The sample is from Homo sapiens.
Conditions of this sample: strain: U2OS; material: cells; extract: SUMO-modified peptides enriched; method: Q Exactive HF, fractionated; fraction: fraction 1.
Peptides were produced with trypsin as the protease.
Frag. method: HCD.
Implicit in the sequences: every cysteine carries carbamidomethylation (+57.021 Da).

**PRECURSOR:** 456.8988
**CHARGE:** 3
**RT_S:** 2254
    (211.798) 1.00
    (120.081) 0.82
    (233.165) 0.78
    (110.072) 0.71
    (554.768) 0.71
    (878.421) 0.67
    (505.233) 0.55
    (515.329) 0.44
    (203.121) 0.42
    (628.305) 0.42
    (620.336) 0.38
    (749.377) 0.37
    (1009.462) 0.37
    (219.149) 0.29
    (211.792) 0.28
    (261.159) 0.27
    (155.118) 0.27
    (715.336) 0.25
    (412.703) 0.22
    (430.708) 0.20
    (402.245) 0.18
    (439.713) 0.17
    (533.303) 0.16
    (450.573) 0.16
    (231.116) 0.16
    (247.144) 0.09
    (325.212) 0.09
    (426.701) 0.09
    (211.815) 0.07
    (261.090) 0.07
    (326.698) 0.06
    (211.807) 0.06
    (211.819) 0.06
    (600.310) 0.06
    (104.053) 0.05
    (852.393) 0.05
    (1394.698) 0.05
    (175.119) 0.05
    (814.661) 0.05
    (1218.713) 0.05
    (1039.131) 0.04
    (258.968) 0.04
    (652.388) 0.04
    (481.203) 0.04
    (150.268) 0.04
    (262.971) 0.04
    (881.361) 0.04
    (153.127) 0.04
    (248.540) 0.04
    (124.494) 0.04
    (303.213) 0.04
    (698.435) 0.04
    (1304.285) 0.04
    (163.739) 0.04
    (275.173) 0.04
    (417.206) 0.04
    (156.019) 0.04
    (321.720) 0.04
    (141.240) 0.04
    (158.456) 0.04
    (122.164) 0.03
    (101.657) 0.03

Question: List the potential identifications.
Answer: LFVMEESTERK
Assignment confidence: firm, 99%

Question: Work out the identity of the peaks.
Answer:
104.053: immonium M
120.081: immonium F
203.121: internal VM-CO
219.149: internal FV-CO
231.116: internal VM
233.165: a2
247.144: internal FV
261.090: internal ME
261.159: b2
303.213: y2
430.708: y7-H2O^2+
439.713: y7^2+
505.233: y8^2+
533.303: y4
554.768: y9^2+
620.336: y5
628.305: y10^2+
749.377: y6
878.421: y7
1009.462: y8

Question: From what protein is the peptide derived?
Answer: Zinc finger protein 239 (ZNF239, Q16600), residues 95 to 105.

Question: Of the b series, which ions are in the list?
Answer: b2.

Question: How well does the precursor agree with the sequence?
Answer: Error -0.7 ppm vs. calculated m/z 456.8991.